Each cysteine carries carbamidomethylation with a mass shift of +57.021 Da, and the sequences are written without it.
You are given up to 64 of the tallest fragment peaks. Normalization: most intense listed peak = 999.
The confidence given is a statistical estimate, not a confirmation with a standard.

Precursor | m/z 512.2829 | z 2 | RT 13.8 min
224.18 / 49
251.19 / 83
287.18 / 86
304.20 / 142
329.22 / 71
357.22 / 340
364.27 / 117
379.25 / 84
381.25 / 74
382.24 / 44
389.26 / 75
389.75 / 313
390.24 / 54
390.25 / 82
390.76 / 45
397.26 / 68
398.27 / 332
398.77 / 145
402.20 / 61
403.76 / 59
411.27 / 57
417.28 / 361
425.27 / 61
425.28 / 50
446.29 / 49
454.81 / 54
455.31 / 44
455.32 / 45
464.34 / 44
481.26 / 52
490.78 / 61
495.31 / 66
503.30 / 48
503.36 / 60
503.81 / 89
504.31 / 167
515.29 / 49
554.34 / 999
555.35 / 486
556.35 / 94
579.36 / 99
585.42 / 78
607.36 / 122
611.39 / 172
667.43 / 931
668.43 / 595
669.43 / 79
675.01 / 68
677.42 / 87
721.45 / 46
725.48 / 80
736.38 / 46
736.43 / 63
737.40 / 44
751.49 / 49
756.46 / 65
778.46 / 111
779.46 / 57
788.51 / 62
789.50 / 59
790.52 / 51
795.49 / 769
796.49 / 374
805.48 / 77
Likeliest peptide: DIQLHLER
Confidence: secure
Modified residues: none; Formula: C44H74N14O14; Calculated mass: 1022.5509 Da; Intensity explained: 56%; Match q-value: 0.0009; Residues whose order the peaks leave open: E7-R8
Peak labels:
224.18 / 49 = unassigned
251.19 / 83 = unassigned
287.18 / 86 = y2-NH3
304.20 / 142 = y2
329.22 / 71 = a3
357.22 / 340 = b3
364.27 / 117 = unassigned
379.25 / 84 = unassigned
381.25 / 74 = unassigned
382.24 / 44 = unassigned
389.26 / 75 = unassigned
389.75 / 313 = unassigned
390.24 / 54 = unassigned
390.25 / 82 = unassigned
390.76 / 45 = unassigned
397.26 / 68 = unassigned
398.27 / 332 = y6^2+
398.77 / 145 = unassigned
402.20 / 61 = unassigned
403.76 / 59 = unassigned
411.27 / 57 = unassigned
417.28 / 361 = y3
425.27 / 61 = unassigned
425.28 / 50 = unassigned
446.29 / 49 = unassigned
454.81 / 54 = y7^2+
455.31 / 44 = unassigned
455.32 / 45 = unassigned
464.34 / 44 = unassigned
481.26 / 52 = unassigned
490.78 / 61 = unassigned
495.31 / 66 = unassigned
503.30 / 48 = unassigned
503.36 / 60 = unassigned
503.81 / 89 = unassigned
504.31 / 167 = unassigned
515.29 / 49 = unassigned
554.34 / 999 = y4
555.35 / 486 = y4 isotope
556.35 / 94 = unassigned
579.36 / 99 = a5
585.42 / 78 = unassigned
607.36 / 122 = b5
611.39 / 172 = unassigned
667.43 / 931 = y5
668.43 / 595 = unassigned
669.43 / 79 = unassigned
675.01 / 68 = unassigned
677.42 / 87 = unassigned
721.45 / 46 = unassigned
725.48 / 80 = unassigned
736.38 / 46 = unassigned
736.43 / 63 = unassigned
737.40 / 44 = unassigned
751.49 / 49 = unassigned
756.46 / 65 = unassigned
778.46 / 111 = y6-NH3
779.46 / 57 = y6-NH3 isotope
788.51 / 62 = unassigned
789.50 / 59 = unassigned
790.52 / 51 = unassigned
795.49 / 769 = y6
796.49 / 374 = y6 isotope
805.48 / 77 = unassigned

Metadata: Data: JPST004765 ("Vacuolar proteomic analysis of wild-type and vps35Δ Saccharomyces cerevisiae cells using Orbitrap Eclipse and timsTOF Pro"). The sample was prepared from Saccharomyces cerevisiae. Vacuoles isolated from stationary-phase yeast cells; label-free LC-MS/MS acquired on Orbitrap Eclipse and timsTOF Pro for cross-validation. Sample details: strain: BY4741; material: isolated vacuoles; genotype: wild type; time: stationary phase. Proteins were subjected to digestion with trypsin. Fragment tolerance: 0.5 m/z.